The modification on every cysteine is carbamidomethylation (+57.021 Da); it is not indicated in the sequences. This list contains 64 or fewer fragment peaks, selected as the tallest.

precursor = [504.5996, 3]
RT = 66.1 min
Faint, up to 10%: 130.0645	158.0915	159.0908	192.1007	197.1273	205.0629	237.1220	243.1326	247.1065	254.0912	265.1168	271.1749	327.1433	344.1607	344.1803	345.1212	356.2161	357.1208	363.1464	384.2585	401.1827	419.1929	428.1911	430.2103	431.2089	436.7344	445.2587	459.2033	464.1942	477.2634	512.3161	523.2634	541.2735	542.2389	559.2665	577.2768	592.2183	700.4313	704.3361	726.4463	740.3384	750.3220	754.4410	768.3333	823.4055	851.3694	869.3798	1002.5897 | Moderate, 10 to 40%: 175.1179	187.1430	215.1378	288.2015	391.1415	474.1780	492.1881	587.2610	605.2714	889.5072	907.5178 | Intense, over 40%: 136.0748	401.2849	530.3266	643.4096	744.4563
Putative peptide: M(+15.99)GWTLYTLELLR
Certainty: 99%
PTMs: oxidation on M1; Chemical formula: C70H110N16O19S; Theoretical neutral mass: 1510.7854 Da; Mass error: -5.6 ppm; Matched intensity: 90%; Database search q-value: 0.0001; Stretches of unproven order: M1-G2
Explained peaks:
y(1)	175.1179
y(2)	288.2015
y(3)	401.2849
y(4)	530.3266
y(5)	643.4096
y(6)	744.4563
y(7)	907.5178
b(2)	205.0629
b(3)	391.1415
b(4)	492.1881
b(5)	605.2714
b(6)	768.3333
b(7)	869.3798
y(1)-NH3	158.0915
y(2)-NH3	271.1749
y(3)-NH3	384.2585
y(4)-H2O	512.3161
y(6)-H2O	726.4463
y(7)-H2O	889.5072
y(7)-H2O^2+	445.2587
y(8)-H2O	1002.5897
b(3)-CH4SO	327.1433
b(4)-CH4SO	428.1911
b(4)-H2O	474.1780
b(5)-CH4SO	541.2735
b(5)-H2O	587.2610
b(6)-CH4SO	704.3361
b(6)-H2O	750.3220
b(7)-H2O	851.3694
a(3)	363.1464
a(4)	464.1942
a(5)	577.2768
a(6)	740.3384
internal TL-CO	187.1430
internal TL-H2O	197.1273
internal TL	215.1378
internal YT-CO	237.1220
internal LE	243.1326
internal YT-H2O	247.1065
internal YT	265.1168
internal TLE	344.1803
internal LEL	356.2161
Y immonium	136.0748
W immonium	159.0908

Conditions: Protease used: trypsin. Instrument and fragmentation method: Orbitrap Fusion Lumos, HCD.